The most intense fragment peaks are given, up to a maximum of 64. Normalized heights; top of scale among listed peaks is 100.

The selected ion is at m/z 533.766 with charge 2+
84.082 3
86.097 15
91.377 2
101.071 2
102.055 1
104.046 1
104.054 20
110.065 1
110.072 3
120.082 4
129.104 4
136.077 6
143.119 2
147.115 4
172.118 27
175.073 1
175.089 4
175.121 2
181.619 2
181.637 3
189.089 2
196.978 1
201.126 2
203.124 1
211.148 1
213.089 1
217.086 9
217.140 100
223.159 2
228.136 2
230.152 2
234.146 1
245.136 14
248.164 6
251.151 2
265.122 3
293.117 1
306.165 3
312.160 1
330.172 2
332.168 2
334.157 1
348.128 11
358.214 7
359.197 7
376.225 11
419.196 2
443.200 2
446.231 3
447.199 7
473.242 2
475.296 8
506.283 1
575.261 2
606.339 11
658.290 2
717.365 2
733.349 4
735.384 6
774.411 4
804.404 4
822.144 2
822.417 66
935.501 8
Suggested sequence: MISEMVQTK
Estimated confidence: 99%
Mods: none; Chemical formula: C44H79N11O15S2; Monoisotopic mass: 1065.5199 Da; Explained intensity: 77%; Cleavages seen: 8 of 8; Stretches of unproven order: none
Annotation: 217.140 = a2; 822.417 = y7; 104.054 = immonium M; 86.097 = immonium L/I; 245.136 = b2; 348.128 = int SEM; 376.225 = y3; 606.339 = y5; 217.086 = int SE; 475.296 = y4; 935.501 = y8; 447.199 = int SEMV; 359.197 = y3-NH3; 358.214 = y3-H2O; 735.384 = y6; 248.164 = y2; 147.115 = y1; 804.404 = y7-H2O; 129.104 = y1-H2O; 84.082 = immonium K-NH3; 717.365 = y6-H2O; 201.126 = int IS; 189.089 = int SE-CO; 330.172 = int ISE; 332.168 = b3; 101.071 = immonium Q; 228.136 = int VQ; 230.152 = y2-H2O; 443.200 = b4-H2O; 102.055 = immonium E; 312.160 = int ISE-H2O

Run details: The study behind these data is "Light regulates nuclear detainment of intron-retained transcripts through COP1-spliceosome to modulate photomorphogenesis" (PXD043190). The sample was taken from Arabidopsis thaliana. Recorded for this sample: genotype: DCS2 overexpression (YFP tag); treatment: immunoprecipitation bait DCS2 (YFP tag). Protease: trypsin. Note that the data were acquired on Orbitrap Fusion with HCD fragmentation.